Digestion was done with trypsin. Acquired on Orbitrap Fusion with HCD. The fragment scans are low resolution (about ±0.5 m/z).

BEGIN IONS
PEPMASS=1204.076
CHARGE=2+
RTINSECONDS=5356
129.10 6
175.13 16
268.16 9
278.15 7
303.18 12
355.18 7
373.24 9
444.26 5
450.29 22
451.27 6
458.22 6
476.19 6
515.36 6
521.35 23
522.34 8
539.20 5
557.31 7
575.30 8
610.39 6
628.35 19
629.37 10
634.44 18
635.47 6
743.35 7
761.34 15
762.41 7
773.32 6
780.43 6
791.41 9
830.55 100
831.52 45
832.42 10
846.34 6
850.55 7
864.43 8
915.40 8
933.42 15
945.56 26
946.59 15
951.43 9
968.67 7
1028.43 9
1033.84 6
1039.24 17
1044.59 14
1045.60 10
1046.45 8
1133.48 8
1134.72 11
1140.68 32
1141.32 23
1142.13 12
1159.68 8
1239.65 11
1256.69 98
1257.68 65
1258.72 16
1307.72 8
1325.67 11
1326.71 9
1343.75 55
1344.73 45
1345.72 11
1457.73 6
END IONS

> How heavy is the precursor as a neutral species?
By the relation M = (m/z − 1.00728) × 2, M is 2406.137 Da.

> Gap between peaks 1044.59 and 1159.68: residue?
The gap amounts to 115.09; the matching residue is aspartate (D) at residue mass 115.03.

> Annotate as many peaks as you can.
- y7, 830.55
- y11, 1256.69
- y11 M+1, 1257.68
- y12, 1343.75
- y7 M+1, 831.52
- y12 M+1, 1344.73
- y8, 945.56
- y4, 521.35
- y3, 450.29
- b7-H2O, 628.35
- y5, 634.44
- y1, 175.13
- y8 M+1, 946.59
- b10-H2O, 933.42
- b8, 761.34
- y9, 1044.59
- y2, 303.18
- y12-H2O, 1325.67
- y11-NH3, 1239.65
- y9 M+1, 1045.60
- b7-H2O M+1, 629.37
- b3-H2O, 268.16
- b4, 373.24
- b10, 951.43
- b12-H2O, 1133.48
- y10, 1159.68
- y4 M+1, 522.34
- b9, 864.43
- b6, 575.30
- b8-H2O, 743.35
- b4-H2O, 355.18
- b8 M+1, 762.41
- b6-H2O, 557.31
- b9-H2O, 846.34
- y5 M+1, 635.47
- y3 M+1, 451.27

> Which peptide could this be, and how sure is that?
ATISDSADCSLSPDVDPVLAFQR
Match confidence: near certain, 99%

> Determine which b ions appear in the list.
b4, b6, b8, b9 and b10.

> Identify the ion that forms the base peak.
Identity of m/z 830.55: y7 - the last 7 residues (PVLAFQR), charge 1+.

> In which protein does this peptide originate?
Partitioning defective 3 homolog (Pard3, Q99NH2), residues 795 to 817.